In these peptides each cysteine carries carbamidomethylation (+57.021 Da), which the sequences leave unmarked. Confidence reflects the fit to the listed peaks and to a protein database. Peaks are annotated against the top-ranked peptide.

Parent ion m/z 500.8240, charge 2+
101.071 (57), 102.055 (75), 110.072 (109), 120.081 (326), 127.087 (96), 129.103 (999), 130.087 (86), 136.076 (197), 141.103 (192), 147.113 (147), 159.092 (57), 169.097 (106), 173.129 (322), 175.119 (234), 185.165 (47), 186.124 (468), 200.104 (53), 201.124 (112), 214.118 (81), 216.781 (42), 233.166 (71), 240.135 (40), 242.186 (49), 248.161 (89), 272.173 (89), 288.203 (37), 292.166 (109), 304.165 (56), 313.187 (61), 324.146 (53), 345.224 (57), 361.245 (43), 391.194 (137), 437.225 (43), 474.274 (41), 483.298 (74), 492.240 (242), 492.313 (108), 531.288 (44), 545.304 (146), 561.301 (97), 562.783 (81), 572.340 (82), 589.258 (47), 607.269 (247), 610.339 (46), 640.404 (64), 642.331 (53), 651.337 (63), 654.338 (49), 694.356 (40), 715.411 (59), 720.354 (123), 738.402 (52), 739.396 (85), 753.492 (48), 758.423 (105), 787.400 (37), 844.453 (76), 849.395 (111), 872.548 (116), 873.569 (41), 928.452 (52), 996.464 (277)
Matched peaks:
  129.10 y1-18
  130.09 y1-17
  147.11 y1
  169.10 b2-17
  186.12 b2
  248.16 y2
  361.25 y3
  492.31 precursor-17^2
  640.40 b6
  753.49 b7
  872.55 y8
ID: KGDLLILTK
Match confidence: 98%
Mods: none; Elemental formula: C46H85N11O13; Calculated monoisotopic mass: 999.6328 Da; Precursor mass error: +0.6 ppm; Share of listed intensity explained: 31%; Cleavages seen: 5 of 8; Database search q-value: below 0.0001; Source protein: Unconventional myosin-VIIb (Myo7b, Q99MZ6); Protein positions: 1522-1530; Observed mass: 999.633 Da
Probable co-eluting peptide: NVYKFELDTSER, 3+, precursor 500.92. Ions: y1 175.12, b2 214.12, y2 304.17, y3 391.19, y4 492.24, y5 607.27, y6 720.35, y7 849.40, y8 996.46

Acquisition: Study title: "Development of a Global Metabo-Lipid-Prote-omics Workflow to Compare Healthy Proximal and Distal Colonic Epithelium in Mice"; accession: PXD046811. The sample was sourced from Mus musculus. Conditions of this sample: genotype: wild type; health: healthy. The digestion used trypsin. Fragment spectra were generated by HCD and measured on Q Exactive HF-X.